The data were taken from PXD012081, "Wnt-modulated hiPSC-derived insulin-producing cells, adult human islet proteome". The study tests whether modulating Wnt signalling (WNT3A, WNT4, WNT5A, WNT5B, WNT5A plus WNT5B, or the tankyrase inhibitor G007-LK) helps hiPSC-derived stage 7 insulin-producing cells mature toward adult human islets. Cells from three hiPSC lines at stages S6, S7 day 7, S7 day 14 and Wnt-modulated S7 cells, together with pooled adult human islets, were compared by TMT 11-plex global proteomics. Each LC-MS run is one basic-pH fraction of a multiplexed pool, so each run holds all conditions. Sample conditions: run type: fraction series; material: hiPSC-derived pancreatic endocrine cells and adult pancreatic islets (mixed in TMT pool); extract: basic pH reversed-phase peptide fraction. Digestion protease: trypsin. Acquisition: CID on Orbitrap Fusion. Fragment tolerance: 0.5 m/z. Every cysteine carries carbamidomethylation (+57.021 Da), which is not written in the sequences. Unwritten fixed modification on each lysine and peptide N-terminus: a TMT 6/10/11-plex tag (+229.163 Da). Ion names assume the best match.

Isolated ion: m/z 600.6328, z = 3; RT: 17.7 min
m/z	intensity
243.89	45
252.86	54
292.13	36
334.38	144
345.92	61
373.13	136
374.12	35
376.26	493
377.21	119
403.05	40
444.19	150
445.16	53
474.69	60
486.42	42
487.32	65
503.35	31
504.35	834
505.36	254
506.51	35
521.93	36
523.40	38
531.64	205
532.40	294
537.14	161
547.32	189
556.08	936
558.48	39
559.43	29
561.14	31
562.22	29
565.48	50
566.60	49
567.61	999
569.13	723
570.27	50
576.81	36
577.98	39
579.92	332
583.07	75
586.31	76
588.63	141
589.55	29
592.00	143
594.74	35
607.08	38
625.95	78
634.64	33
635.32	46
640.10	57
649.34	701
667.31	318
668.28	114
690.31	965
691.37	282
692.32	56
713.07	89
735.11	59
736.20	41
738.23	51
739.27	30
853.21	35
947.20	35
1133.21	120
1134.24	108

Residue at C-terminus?
Residue: lysine (K).

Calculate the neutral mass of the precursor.
1798.877 Da, the result of (m/z minus 1.00728) times 3.

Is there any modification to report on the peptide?
Yes. Modification entry: oxidation on M2.

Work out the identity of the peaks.
376.26 -> y1 +K, 504.35 -> y2 +Q, 667.31 -> y3 +Y, 334.38 -> y3++, 556.08 -> y7++, 690.31 -> b4, 531.64 -> b7++ +PCD, 567.61 -> b8++ +A, 713.07 -> b10++ or y10-H2O++, 377.21 -> y1 isotope, 505.36 -> y2 isotope, 668.28 -> y3 isotope, 691.37 -> b4 isotope

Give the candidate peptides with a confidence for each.
QM(ox)GQPCDAYQK
Probability: 0.99

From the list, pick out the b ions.
b4, b7 and b8.

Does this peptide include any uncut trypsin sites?
None present.

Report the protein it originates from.
Desmoplakin (DSP, P15924), residues 130 to 140.